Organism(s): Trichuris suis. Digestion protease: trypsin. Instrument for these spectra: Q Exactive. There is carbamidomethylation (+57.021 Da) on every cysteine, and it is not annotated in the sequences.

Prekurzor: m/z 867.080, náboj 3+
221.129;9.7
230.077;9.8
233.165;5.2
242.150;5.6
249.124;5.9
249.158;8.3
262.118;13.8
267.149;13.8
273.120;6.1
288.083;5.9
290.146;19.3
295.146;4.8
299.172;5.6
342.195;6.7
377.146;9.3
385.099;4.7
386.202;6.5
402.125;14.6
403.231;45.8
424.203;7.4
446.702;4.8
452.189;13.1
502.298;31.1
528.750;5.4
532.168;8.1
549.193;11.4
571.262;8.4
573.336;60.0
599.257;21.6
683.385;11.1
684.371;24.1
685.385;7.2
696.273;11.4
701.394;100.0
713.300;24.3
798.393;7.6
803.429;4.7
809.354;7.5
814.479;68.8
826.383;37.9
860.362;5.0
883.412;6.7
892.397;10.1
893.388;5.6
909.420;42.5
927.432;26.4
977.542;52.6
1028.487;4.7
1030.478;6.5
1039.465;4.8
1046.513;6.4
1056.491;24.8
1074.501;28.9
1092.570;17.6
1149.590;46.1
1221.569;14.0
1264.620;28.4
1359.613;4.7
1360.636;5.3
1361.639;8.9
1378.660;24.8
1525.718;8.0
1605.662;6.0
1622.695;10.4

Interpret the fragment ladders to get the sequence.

A precursor at m/z 867.080 with charge 3+ means a neutral mass of 2598.218 Da.

Here is the y series, read from the C-terminus and starting from water plus a proton (19.018):
y2 290.146: +271.128 = a gap, perhaps D + R
y3 403.231: +113.085 = L/I
y4 502.298: +99.067 = V
y5 573.336: +71.038 = A
y6 701.394: +128.058 = Q
y7 814.479: +113.085 = L/I
y8 977.542: +163.063 = Y
y9 1092.570: +115.028 = D
y10 1149.590: +57.020 = G
y11 1264.620: +115.030 = D
y12 1378.660: +114.040 = N
y13 1525.718: +147.058 = F
Subtract the last y ion from the whole peptide (MH+): 1073.51 = unidentified residues

We read the b series from the N-terminus, starting from a proton (1.007):
b? 452.189: +451.182 = unidentified residues
b? 599.257: +147.068 = F
b? 713.300: +114.043 = N
b? 826.383: +113.083 = L/I
b? 927.432: +101.049 = T
b? 1074.501: +147.069 = F
b? 1221.569: +147.068 = F
b? 1622.695: +401.126 = unidentified residues

Result: (451.182 Da)FNLTFFNDGDYLQAVL(271.128 Da), incomplete where a mass is shown. Leu and Ile weigh the same, so both are written L.

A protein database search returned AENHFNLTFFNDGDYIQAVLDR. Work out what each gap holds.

451.182: AENH, 451.182 by calculation
271.128: DR, 271.128 by calculation
Calculated mass 2598.214 Da; observed 2598.218 Da.

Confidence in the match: 0.99
What each peak is: TF-CO internal (221.129), ND internal (230.077), IQ internal (242.150), TF internal (249.124), FN internal (262.118), FF-CO internal (267.149), y2-NH3 (273.120), DGD internal (288.083), y2 (290.146), FF internal (295.146), QAV internal (299.172), y6-H2O²⁺ (342.195), FND internal (377.146), y3-NH3 (386.202), NDGD internal (402.125), y3 (403.231), b4 (452.189), y4 (502.298), b9-H2O²⁺ (528.750), a5 (571.262), y5 (573.336), b5 (599.257), y6-H2O (683.385), y6-NH3 (684.371), b6-NH3 (696.273), y6 (701.394), b6 (713.300), a7 (798.393), b7-NH3 (809.354), y7 (814.479), b7 (826.383), b8-H2O (909.420), b8 (927.432), y8 (977.542), a9 (1046.513), b9-H2O (1056.491), b9 (1074.501), y9 (1092.570), y10 (1149.590), b10 (1221.569), y11 (1264.620), y12-NH3 (1361.639), y12 (1378.660), y13 (1525.718), b14-NH3 (1605.662), b14 (1622.695)